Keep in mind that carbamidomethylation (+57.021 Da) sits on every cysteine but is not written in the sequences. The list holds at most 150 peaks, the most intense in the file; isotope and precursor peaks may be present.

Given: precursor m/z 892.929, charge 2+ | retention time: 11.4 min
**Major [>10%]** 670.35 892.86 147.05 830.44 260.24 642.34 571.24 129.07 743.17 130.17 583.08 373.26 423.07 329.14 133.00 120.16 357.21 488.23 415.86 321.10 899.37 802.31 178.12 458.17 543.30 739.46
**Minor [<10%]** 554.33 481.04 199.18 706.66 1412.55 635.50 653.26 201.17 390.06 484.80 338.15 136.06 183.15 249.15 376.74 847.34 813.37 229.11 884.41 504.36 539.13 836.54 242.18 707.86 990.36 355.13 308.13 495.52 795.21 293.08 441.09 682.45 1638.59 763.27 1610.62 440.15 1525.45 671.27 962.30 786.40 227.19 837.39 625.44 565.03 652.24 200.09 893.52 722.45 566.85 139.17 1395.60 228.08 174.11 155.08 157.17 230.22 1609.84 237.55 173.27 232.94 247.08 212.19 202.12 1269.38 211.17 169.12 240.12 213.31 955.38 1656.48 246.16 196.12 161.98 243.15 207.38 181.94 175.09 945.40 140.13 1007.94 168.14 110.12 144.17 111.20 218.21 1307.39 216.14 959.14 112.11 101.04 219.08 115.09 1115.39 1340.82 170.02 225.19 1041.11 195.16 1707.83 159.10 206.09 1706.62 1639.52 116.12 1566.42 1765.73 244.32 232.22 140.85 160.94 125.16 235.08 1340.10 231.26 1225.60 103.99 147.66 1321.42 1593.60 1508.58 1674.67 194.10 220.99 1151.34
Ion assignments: 670.35 b(6); 147.05 y(1); 830.44 b(7); 260.24 y(2); 642.34 a(6); 571.24 b(5); 129.07 a(1) or y(1)-H2O; 373.26 y(3); 329.14 a(3); 120.16 immonium F; 357.21 b(3); 488.23 y(4); 415.86 b(7)++; 802.31 a(7); 458.17 b(4); 543.30 a(5); 554.33 b(5)-NH3; 706.66 b(11)++; 1412.55 b(11); 653.26 b(6)-NH3; 813.37 b(7)-NH3; 242.18 y(2)-H2O; 990.36 b(8); 441.09 b(4)-NH3; 1638.59 b(13); 440.15 b(4)-H2O; 671.27 b(6) iso1; 1395.60 b(11)-NH3; 228.08 b(2); 1639.52 b(13) iso1
Putative peptide: RAETLVCCCFDLLK
How sure: near certain
Close rivals: nothing close
Mods: only the fixed ones
Chemical formula: C75H125N21O23S3
Monoisotopic mass: 1783.8419 Da
Bond coverage: 11 of 13
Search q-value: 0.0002
Neutral mass: 1783.843 Da
Order not fixed by the main ion series: R1-A2, C9-F10

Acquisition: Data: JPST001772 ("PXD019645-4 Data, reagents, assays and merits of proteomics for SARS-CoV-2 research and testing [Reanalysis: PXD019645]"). The digesting enzyme was trypsin. Instrument: Orbitrap Fusion Lumos. The fragment scans are low resolution (about ±0.5 m/z).